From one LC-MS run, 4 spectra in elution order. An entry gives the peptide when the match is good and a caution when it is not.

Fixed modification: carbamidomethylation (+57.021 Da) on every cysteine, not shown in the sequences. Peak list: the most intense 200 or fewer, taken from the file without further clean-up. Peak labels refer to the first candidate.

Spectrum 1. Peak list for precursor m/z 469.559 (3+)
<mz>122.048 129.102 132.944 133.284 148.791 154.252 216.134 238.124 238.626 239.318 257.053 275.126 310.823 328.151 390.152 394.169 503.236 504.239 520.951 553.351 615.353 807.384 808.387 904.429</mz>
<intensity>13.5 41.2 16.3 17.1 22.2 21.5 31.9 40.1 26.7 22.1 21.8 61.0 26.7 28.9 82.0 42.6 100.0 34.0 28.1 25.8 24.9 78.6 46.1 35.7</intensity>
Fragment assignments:
* 503.236 = b4
* 390.152 = b3
* 807.384 = y7
* 275.126 = b2
* 808.387 = y7 M+1
* 129.102 = y1-H2O
* 904.429 = y8
* 504.239 = b4 M+1
* 216.134 = int. SK
Proposed peptides:
- HHDIPTDDNSKK | 90%

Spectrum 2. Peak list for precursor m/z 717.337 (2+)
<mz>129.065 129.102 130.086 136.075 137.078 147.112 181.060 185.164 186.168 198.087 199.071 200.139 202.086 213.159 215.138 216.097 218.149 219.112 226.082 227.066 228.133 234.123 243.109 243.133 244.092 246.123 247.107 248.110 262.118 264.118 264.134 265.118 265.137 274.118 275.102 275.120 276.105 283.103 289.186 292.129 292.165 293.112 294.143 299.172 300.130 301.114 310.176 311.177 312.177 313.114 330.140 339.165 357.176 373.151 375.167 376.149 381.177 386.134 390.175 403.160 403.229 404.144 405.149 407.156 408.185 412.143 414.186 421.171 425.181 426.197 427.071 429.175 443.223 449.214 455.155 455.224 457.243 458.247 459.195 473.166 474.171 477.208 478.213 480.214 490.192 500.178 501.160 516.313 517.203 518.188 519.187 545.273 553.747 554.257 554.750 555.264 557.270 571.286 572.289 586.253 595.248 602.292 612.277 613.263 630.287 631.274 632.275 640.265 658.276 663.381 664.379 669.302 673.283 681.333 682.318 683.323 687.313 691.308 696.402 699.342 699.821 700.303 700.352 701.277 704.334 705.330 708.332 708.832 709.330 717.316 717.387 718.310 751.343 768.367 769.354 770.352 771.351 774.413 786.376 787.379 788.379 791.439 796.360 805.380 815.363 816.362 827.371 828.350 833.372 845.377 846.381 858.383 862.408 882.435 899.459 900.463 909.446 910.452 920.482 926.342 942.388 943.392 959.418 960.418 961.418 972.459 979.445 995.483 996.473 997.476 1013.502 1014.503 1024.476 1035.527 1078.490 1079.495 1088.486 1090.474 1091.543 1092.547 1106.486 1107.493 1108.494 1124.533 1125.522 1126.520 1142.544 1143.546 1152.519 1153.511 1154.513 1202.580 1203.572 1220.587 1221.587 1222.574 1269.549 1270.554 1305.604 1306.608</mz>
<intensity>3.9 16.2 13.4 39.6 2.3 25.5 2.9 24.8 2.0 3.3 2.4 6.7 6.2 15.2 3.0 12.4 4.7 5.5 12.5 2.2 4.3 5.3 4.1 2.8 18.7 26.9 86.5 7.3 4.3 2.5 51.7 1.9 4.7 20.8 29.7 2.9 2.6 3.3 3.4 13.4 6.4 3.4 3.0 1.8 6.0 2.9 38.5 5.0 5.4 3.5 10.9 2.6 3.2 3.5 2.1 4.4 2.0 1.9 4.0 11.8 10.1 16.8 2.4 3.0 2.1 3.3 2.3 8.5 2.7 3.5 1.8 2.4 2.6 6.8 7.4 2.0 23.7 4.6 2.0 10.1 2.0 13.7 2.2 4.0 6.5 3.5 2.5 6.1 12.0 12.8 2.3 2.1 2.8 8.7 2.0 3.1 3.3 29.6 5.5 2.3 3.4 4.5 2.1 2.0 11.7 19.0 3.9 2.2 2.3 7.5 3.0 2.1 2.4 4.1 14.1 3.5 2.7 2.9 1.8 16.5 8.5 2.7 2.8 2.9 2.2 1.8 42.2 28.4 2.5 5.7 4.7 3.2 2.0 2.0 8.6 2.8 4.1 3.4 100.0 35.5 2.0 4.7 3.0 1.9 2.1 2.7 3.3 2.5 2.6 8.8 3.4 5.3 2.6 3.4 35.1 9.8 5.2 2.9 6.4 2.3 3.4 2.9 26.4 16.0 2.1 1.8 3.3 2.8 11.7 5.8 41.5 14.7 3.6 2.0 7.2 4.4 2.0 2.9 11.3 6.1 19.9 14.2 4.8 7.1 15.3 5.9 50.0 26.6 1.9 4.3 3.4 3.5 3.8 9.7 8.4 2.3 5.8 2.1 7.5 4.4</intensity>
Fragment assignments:
* 786.376 = y6
* 264.134 = a2
* 1142.544 = y9
* 708.332 = p-H2O²⁺
* 1013.502 = y8
* 136.075 = imm. Y
* 310.176 = y2
* 787.379 = y6 M+1
* 899.459 = y7
* 275.102 = b2-NH3
* 571.286 = y4
* 708.832 = p-H2O²⁺ M+1
* 1143.546 = y9 M+1
* 959.418 = b8-H2O
* 147.112 = y1
* 457.243 = y3
* 274.118 = b2-H2O
* 1106.486 = b9-H2O
* 631.274 = b5-NH3
* 244.092 = int. EN
* 404.144 = b3-NH3
* 699.342 = y5
* 129.102 = y1-H2O
* 960.418 = b8-H2O M+1
* 1125.522 = y9-NH3
* 1014.503 = y8 M+1
* 1107.493 = b9-H2O M+1
* 682.318 = y5-NH3
* 477.208 = int. SQNF
* 130.086 = y1-NH3
* 292.129 = b2
* 518.188 = b4-NH3
* 226.082 = int. EN-H2O
* 216.097 = int. SQ
* 517.203 = b4-H2O
* 403.160 = b3-H2O
* 996.473 = y8-NH3
* 630.287 = b5-H2O
* 330.140 = int. SQN
* 900.463 = y7 M+1
* 845.377 = b7-H2O
* 554.257 = y4-NH3
* 769.354 = y6-NH3
* 421.171 = b3
* 1305.604 = y10
* 1124.533 = y9-H2O
* 200.139 = int. NL-CO
* 292.165 = y2-H2O
* 1126.520 = y9-NH3 M+1
* 1269.549 = b10-H2O
* 997.476 = y8-NH3 M+1
* 572.289 = y4 M+1
* 234.123 = int. NF-CO
* 311.177 = y2 M+1
* 1108.494 = b9-H2O M+2
* 265.137 = a2 M+1
* 458.247 = y3 M+1
* 1306.608 = y10 M+1
* 228.133 = int. NL
* 262.118 = int. NF
* 243.109 = int. QN
* 390.175 = int. QNF
* 632.275 = b5-NH3 M+1
* 683.323 = y5-NH3 M+1
* 882.435 = y7-NH3
* 293.112 = int. YE
* 846.381 = b7-H2O M+1
* 198.087 = int. SQ-H2O
* 357.176 = int. ENL
* 555.264 = y4-NH3 M+1
* 407.156 = int. YEN
* 275.120 = b2-H2O M+1
* 770.352 = y6-NH3 M+1
* 995.483 = y8-H2O
* 425.181 = int. NFY
* 443.223 = int. NLSQ
* 339.165 = int. ENL-H2O
* 276.105 = b2-NH3 M+1
* 709.330 = p-H2O²⁺ M+2
* 405.149 = b3-NH3 M+1
* 519.187 = b4-NH3 M+1
* 137.078 = imm. Y M+1
* 478.213 = int. SQNF M+1
* 1270.554 = b10-H2O M+1
* 961.418 = b8-H2O M+2
* 788.379 = y6 M+2
* 768.367 = y6-H2O
* 265.118 = int. YE-CO
Proposed peptides:
- QYENLSQNFYK | 99%

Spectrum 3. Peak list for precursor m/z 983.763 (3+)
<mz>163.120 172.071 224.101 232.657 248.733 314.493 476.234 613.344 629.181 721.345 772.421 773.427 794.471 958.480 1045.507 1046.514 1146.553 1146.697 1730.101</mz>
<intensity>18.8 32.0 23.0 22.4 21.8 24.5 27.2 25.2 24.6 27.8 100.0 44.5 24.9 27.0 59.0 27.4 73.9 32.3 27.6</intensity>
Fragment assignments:
* 772.421 = y7
* 1146.553 = y11
* 1045.507 = y10
* 773.427 = y7 M+1
* 172.071 = b2
* 1046.514 = y10 M+1
* 476.234 = y4
* 958.480 = y9
Proposed peptides:
- GNFNM(ox)SSNQLAVDDFM(ox)TSGEPAKAEEK | 60%
- anything else | 40%

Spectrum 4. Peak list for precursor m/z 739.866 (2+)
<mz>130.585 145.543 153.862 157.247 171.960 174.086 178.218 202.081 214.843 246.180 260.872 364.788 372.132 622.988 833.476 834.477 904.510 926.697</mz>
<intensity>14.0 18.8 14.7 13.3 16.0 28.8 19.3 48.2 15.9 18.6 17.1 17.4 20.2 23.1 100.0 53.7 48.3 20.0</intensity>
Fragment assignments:
* 833.476 = y7
* 834.477 = y7 M+1
* 904.510 = y8
* 202.081 = b2
* 174.086 = a2
* 246.180 = y2
Proposed peptides:
- NSAGNMAPITEFVK | 90%

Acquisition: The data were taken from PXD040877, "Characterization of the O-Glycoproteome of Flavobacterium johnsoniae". Sample origin: Flavobacterium johnsoniae UW101. Recorded for this sample: strain: UW101; extract: SDS-PAGE gel bands, trypsin digest. Proteins were digested with trypsin. The instrument used was Orbitrap Fusion Lumos.